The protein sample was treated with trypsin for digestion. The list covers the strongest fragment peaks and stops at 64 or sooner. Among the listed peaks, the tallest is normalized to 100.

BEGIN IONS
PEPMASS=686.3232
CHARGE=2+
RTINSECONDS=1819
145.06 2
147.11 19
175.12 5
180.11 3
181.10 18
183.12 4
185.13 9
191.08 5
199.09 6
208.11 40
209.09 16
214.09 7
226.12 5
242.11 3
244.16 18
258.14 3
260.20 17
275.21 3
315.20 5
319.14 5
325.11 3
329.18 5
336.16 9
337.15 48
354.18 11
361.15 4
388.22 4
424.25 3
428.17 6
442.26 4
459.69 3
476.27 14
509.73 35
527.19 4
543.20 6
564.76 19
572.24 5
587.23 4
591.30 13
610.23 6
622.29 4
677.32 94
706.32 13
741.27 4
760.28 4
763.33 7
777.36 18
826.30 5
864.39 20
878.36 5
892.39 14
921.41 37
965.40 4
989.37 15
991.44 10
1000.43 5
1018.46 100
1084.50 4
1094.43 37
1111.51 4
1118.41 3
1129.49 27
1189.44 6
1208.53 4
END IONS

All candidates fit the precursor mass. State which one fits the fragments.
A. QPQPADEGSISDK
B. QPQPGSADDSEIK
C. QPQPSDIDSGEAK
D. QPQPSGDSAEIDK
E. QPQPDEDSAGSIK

QPQPGSADDSEIK, labeled B. b and y ions matched: 7 for A, 13 for B, 7 for C, 8 for D and 8 for E.

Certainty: very high
Assigned peaks:
m/z 145.06: int GS
m/z 147.11: y1
m/z 208.11: b2-H2O
m/z 209.09: b2-NH3
m/z 226.12: b2
m/z 242.11: int PGS
m/z 260.20: y2
m/z 336.16: b3-H2O
m/z 337.15: b3-NH3
m/z 354.18: b3
m/z 428.17: int PGSAD
m/z 476.27: y4
m/z 509.73: y10++
m/z 543.20: int PGSADD
m/z 564.76: y11-H2O++
m/z 591.30: y5
m/z 622.29: y12++
m/z 677.32: prec-H2O++
m/z 706.32: y6
m/z 763.33: b8-H2O
m/z 777.36: y7
m/z 864.39: y8
m/z 878.36: b9-H2O
m/z 921.41: y9
m/z 965.40: b10-H2O
m/z 1018.46: y10
m/z 1094.43: b11-H2O
m/z 1129.49: y11-NH3